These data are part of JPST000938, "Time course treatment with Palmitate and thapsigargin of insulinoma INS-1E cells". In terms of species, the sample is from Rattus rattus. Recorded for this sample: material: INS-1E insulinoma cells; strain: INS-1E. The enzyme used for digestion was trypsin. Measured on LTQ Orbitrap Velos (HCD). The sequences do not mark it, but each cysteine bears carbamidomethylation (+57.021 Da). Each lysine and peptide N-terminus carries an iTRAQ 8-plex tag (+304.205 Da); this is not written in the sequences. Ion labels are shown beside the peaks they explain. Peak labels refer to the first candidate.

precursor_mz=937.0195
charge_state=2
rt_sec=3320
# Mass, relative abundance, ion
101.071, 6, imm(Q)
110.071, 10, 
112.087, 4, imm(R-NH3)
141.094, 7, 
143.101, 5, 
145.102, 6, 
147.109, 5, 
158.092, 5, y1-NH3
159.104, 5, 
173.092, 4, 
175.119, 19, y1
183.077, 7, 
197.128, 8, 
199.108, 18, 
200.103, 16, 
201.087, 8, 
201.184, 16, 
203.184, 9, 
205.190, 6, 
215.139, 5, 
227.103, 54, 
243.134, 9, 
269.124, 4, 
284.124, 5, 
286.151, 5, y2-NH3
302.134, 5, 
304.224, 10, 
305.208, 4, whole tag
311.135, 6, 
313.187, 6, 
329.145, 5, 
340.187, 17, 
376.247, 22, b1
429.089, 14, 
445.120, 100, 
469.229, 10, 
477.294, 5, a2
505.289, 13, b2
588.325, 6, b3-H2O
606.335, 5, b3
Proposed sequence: AETLPEIEAQLAQR
Chance of being right: 90%
Mods: only the fixed ones
Molecular formula: C74[13C]7H137N22[15N]O27
Explained intensity: 20%
Neutral mass: 1872.024 Da